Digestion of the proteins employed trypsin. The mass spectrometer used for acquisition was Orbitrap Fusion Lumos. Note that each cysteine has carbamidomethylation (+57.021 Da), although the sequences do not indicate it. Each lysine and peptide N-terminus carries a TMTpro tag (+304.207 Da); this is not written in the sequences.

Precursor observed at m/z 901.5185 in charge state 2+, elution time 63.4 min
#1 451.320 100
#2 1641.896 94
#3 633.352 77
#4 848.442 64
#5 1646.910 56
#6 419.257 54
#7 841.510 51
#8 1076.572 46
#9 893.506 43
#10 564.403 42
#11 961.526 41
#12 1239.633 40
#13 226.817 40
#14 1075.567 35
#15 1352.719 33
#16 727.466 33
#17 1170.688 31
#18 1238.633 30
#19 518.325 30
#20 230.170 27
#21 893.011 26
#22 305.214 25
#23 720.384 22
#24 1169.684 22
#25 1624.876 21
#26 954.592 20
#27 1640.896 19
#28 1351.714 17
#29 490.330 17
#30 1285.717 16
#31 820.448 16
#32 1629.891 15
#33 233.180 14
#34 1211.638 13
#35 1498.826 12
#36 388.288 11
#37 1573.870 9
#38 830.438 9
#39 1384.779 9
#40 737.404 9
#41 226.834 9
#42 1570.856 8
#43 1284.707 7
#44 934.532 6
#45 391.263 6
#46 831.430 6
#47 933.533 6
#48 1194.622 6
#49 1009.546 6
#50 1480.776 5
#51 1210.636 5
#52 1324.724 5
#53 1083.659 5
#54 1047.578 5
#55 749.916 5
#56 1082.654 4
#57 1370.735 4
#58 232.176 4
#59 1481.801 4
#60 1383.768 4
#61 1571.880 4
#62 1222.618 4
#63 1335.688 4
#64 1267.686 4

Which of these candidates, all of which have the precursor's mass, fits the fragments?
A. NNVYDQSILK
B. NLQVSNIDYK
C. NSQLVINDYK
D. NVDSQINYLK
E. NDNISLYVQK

Option D. Number of matched b and y ions: 7 for A, 4 for B, 4 for C, 18 for D and 8 for E.

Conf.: confident, 99%
Fragment assignments: [(451.320, "y_1"), (564.403, "y_2"), (727.466, "y_3"), (841.510, "y_4"), (954.592, "y_5"), (1082.654, "y_6"), (1169.684, "y_7"), (1284.707, "y_8"), (1383.768, "y_9"), (419.257, "b_1"), (518.325, "b_2"), (633.352, "b_3"), (720.384, "b_4"), (848.442, "b_5"), (961.526, "b_6"), (1075.567, "b_7"), (1238.633, "b_8"), (1351.714, "b_9"), (1267.686, "y_8-NH3"), (830.438, "b_5-H2O"), (391.263, "a_1"), (490.330, "a_2"), (820.448, "a_5"), (933.533, "a_6"), (1047.578, "a_7"), (1210.636, "a_8"), (893.011, "precursor-NH3^2"), (305.214, "whole tag"), (893.506, "precursor-NH3^2 M+1"), (934.532, "a_6 M+1"), (1076.572, "b_7 M+1"), (1083.659, "y_6 M+1"), (1170.688, "y_7 M+1"), (1239.633, "b_8 M+1")]